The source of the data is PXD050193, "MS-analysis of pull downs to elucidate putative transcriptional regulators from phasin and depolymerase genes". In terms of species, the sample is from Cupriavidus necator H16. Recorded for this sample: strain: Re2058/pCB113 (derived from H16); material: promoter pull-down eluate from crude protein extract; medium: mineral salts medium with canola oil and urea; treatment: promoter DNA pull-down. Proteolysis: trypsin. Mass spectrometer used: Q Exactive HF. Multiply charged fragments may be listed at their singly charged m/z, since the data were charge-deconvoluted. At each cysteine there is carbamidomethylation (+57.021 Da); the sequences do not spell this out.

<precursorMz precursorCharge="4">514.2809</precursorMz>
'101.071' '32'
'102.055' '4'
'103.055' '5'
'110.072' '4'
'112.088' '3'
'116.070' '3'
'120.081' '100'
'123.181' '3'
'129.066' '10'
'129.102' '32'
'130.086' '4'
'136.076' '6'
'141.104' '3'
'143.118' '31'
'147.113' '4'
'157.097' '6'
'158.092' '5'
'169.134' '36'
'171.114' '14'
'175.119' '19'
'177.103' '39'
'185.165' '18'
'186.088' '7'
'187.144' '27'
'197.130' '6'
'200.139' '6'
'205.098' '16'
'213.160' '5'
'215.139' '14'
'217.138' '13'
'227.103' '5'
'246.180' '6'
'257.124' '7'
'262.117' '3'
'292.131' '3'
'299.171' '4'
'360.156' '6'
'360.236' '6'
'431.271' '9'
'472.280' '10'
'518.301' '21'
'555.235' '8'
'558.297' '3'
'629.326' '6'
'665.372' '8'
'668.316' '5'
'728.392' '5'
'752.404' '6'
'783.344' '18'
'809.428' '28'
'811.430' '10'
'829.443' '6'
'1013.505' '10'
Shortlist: {"AVAKGDSVTLVGFGSFSAGKR": "firm, 99%"}
Modifications: none
Elemental formula: C91H148N26O28
Mass error: -0.6 ppm
Intensity explained: 76%
Observed mass: 2053.094 Da
Order not shown by the fragments: A1-V2, A3-S7, L10-V11, G12-F13, G19-K20
Marked peaks: internal AG-CO = 101.071 | imm(R-NH3) = 112.088 | imm(F) = 120.081 | internal AG = 129.066 | internal VG-CO = 129.102 | a2 = 143.118 | internal VG = 157.097 | y1-NH3 = 158.092 | b2 = 171.114 | y1 = 175.119 | internal GF-CO = 177.103 | internal LV-CO = 185.165 | internal TL-CO = 187.144 | internal TL-H2O = 197.130 | internal AK = 200.139 | internal GF = 205.098 | internal LV = 213.160 | internal TL = 215.139 | internal GFG = 262.117 | internal FGS = 292.131 | y3 = 360.236 | y4 = 431.271 | y5 = 518.301 | b7 = 629.326 | y6 = 665.372 | b8 = 728.392 | y7 = 752.404 | y8 = 809.428 | b9-H2O = 811.430 | b9 = 829.443 | y10 = 1013.505